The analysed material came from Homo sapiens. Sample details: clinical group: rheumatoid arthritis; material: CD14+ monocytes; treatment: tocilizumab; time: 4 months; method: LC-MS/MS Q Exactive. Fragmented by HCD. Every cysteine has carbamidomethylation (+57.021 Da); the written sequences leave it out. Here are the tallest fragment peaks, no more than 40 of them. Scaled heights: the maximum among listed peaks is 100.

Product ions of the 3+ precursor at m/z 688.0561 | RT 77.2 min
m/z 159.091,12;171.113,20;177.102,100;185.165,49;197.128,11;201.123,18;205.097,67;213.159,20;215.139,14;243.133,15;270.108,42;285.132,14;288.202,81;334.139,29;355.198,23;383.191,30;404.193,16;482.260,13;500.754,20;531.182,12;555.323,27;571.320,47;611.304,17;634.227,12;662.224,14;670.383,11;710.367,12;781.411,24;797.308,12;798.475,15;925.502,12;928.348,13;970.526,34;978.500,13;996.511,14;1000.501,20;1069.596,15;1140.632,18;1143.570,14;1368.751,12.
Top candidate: IVPGDIVEVAVGDKVPADLR - 70% or IVPGDIVEVAVGDKVPADIR - 30%
The sequence fits with Ile and with Leu.
Explained peaks for the leading candidate: 185.17 a2, 213.16 b2, 270.11 internal-PGD, 288.20 y2, 383.19 internal-PGDI, 482.26 b5, 571.32 y5, 611.30 internal-PGDIVE, 670.38 y6, 798.48 y7, 925.50 y18++, 970.53 y9, 1069.60 y10, 1140.63 y11, 1368.75 y13